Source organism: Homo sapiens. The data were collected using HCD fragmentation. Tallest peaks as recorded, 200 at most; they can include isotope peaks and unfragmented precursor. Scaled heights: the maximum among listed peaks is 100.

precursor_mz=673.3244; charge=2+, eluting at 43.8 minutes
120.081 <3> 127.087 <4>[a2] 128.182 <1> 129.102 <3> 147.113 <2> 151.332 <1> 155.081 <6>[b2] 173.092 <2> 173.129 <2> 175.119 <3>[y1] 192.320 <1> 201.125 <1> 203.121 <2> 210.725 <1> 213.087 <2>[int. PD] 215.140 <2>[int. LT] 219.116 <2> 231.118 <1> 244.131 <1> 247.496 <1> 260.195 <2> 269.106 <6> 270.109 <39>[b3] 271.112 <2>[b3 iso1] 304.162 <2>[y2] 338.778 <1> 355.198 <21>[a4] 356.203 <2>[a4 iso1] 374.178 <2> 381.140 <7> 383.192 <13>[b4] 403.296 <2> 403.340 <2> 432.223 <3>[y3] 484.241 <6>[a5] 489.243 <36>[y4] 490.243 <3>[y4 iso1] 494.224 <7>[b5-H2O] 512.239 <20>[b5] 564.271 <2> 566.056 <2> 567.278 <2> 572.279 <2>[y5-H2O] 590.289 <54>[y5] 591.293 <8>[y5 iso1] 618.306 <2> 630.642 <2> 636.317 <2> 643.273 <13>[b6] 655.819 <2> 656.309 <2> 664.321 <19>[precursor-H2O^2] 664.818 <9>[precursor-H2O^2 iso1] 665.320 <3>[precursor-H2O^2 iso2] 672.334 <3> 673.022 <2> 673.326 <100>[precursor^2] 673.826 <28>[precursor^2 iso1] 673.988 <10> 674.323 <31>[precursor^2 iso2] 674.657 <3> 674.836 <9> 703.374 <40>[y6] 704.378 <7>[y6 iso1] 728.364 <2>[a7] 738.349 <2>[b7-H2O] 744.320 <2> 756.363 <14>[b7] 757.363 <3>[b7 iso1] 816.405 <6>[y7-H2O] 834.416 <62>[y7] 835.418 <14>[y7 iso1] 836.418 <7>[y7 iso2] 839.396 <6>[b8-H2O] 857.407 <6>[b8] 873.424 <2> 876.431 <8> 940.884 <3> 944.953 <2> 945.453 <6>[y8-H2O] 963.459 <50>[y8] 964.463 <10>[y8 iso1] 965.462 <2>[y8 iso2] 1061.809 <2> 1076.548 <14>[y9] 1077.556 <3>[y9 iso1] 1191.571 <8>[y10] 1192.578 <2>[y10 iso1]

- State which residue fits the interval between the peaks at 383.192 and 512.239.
  The difference is 129.047, which corresponds to glutamate (E), residue mass 129.043.

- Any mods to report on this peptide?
  No, none.

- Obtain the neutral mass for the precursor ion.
  The neutral mass is 1344.634 Da, from (m/z − 1.00728) × 2.

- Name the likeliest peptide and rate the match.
  GPDLEMLTGQER
Certainty: 99%

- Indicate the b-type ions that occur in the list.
  b2, b3, b4, b5, b6, b7 and b8.

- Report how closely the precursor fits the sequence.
  We calculate m/z 673.3245, so the error is -0.1 ppm.

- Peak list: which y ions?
  y1, y2, y3, y4, y5, y6, y7, y8, y9 and y10.